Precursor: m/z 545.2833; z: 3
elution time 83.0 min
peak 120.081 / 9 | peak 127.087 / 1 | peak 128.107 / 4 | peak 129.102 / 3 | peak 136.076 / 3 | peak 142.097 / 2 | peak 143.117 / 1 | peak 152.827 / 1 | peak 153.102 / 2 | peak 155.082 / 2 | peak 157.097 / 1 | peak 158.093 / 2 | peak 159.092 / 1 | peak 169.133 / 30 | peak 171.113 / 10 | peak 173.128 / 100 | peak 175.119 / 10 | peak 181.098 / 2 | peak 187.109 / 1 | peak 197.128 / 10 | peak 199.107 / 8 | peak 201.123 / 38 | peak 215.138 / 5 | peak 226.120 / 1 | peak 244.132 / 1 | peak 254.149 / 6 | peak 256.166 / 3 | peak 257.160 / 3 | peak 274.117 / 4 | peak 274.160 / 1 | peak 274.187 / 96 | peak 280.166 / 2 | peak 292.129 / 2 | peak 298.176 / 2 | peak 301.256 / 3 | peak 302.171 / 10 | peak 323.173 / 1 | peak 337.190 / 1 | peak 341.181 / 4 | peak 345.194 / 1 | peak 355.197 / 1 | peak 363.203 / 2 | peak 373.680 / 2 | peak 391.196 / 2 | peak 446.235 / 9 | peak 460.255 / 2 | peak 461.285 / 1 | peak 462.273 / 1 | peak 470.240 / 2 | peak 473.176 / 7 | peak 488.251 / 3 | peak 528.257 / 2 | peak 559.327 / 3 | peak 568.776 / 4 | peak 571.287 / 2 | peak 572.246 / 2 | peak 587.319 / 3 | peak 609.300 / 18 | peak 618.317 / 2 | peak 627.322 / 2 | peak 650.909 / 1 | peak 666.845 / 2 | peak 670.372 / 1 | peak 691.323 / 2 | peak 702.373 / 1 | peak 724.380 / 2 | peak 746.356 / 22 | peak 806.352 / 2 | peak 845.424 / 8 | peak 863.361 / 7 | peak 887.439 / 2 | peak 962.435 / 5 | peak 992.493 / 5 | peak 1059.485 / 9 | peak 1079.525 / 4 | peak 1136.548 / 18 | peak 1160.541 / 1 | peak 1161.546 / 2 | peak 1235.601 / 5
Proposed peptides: {"SITPVGSFVHYGN[+0.9840]VR": "99%"}
Formula: C74H112N20O22
Calculated mass: 1632.8260 Da
Intensity explained: 84%
Cleavages seen: 12 of 14
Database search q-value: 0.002
Neutral mass: 1632.828 Da
Order not shown by the fragments: S1-I2, G12-N13
Fragment ions: imm. F (120.081), internal VG-CO (129.102), imm. Y (136.076), internal VG (157.097), y1-NH3 (158.093), internal PV-CO (169.133), internal TP-CO (171.113), a2 (173.128), y1 (175.119), internal TP-H2O (181.098), internal PV (197.128), internal TP (199.107), b2 (201.123), internal IT (215.138), internal PVG (254.149), y2-NH3 (257.160), internal GSF-H2O (274.117), y2 (274.187), internal TPV-H2O (280.166), internal GSF (292.129), internal TPV (298.176), b3 (302.171), internal PVGS (341.181), internal TPVG (355.197), y6++ (373.680), internal VGSF (391.196), y4 (446.235), internal HYGN[+0.9840] (473.176), internal PVGSF (488.251), y10++ (568.776), internal PVGSFV (587.319), y5 (609.300), y11++ (618.317), y6 (746.356), y7 (845.424), y8 (992.493), y9 (1079.525), y10 (1136.548)

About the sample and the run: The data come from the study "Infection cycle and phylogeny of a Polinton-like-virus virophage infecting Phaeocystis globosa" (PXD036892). Sample details: method: Q Exactive HF. Proteolysis: trypsin. Fragmentation type: HCD.